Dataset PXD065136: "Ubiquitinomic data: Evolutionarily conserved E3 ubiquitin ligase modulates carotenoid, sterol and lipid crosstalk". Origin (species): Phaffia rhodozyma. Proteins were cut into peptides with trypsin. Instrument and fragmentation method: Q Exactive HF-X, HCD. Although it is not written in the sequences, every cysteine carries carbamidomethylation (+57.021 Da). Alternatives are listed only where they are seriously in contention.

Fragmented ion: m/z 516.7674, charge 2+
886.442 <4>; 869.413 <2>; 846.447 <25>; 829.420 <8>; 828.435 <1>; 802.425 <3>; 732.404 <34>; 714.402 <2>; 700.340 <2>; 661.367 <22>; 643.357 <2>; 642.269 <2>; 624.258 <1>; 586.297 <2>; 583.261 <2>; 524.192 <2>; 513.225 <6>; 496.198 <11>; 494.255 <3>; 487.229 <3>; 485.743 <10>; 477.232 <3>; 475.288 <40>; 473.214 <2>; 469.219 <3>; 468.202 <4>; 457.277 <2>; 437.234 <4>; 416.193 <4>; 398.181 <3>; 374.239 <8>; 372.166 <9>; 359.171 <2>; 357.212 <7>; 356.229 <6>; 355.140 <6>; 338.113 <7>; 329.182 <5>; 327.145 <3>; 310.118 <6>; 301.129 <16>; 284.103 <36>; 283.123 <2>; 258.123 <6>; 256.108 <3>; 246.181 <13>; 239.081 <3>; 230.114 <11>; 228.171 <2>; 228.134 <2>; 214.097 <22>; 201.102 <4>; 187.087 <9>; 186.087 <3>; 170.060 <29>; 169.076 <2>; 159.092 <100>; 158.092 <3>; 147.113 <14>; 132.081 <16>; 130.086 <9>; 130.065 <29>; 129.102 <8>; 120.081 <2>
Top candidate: WNAWTQVK (99%)
Calculated monoisotopic mass: 1031.5189 Da | Precursor mass error: +1.3 ppm | Bond coverage: 7 of 7 | Protein: Acyl-CoA-binding protein (A0A0F7SH47) | Location: 60-67 | Protein's organism: Phaffia rhodozyma | Neutral mass: 1031.520 Da
Peaks accounted for: 129.102 [y1-H2O] | 130.086 [y1-NH3] | 147.113 [y1] | 158.092 [internal-NA-CO] | 159.092 [W immonium] | 186.087 [internal-NA] | 228.134 [internal-QV] | 228.171 [y2-H2O] | 230.114 [internal-TQ] | 246.181 [y2] | 258.123 [internal-AW] | 284.103 [b2-NH3] | 301.129 [b2] | 329.182 [internal-TQV] | 355.140 [b3-NH3] | 356.229 [y3-H2O] | 357.212 [y3-NH3] | 359.171 [internal-AWT] | 372.166 [b3] | 374.239 [y3] | 398.181 [internal-WTQ-H2O] | 416.193 [internal-WTQ] | 457.277 [y4-H2O] | 473.214 [internal-NAWT] | 475.288 [y4] | 487.229 [internal-AWTQ] | 642.269 [b5-NH3] | 643.357 [y5-H2O] | 661.367 [y5] | 732.404 [y6] | 828.435 [y7-H2O] | 829.420 [y7-NH3] | 846.447 [y7]